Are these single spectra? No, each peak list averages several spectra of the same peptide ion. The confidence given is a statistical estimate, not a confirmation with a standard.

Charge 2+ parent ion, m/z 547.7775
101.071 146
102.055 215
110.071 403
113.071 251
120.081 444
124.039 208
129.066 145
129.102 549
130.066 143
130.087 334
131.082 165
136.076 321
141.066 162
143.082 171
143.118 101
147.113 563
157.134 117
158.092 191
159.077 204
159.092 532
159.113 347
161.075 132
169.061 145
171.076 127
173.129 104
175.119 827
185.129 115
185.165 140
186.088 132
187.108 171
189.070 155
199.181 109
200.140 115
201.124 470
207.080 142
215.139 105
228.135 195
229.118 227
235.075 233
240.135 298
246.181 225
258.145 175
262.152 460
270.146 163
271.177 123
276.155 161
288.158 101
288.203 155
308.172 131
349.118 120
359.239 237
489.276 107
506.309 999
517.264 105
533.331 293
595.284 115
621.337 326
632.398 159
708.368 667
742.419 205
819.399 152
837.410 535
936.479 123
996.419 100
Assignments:
imm. E 102.055
imm. F 120.081
a2 131.082
b2-H2O 141.066
y1-NH3 158.092
b2 159.077
y1 175.119
b3-H2O 240.135
b3 258.145
y2-NH3 271.177
y2 288.203
y3 359.239
y4 506.309
y5 621.337
y6 708.368
y7-H2O 819.399
y7 837.410
y8 936.479
Candidate peptides:
- ASVESN(+0.98)FALR [confident, 99%]
Organism: Escherichia coli

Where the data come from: Source organism: Escherichia coli. Note that fragmentation was by HCD.